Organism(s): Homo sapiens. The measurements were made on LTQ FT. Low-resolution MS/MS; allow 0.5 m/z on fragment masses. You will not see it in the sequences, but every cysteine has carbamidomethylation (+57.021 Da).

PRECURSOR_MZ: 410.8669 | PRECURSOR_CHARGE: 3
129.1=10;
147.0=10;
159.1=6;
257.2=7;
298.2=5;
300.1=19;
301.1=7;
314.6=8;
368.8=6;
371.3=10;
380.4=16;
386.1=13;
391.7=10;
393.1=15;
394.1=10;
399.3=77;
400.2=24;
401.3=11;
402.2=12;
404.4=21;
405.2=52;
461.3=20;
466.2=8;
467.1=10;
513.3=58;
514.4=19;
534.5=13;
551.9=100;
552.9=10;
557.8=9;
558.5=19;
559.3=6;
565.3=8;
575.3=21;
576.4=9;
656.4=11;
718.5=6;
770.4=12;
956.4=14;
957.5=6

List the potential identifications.
(-nh3)-CRVPCNWKK - almost certain, 99%

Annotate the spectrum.
147.0: y1, 159.1: immonium W, 257.2: y2-H2O, 300.1: b2, 371.3: a3, 386.1: b6++, 399.3: b3, 400.2: b3 iso1, 405.2: precursor-H2O+++, 461.3: y3, 466.2: y7++, 575.3: y4, 576.4: y4 iso1, 656.4: b5, 718.5: y5-NH3, 770.4: b6, 956.4: b7, 957.5: b7 iso1

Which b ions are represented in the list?
b2, b3, b5, b6 and b7.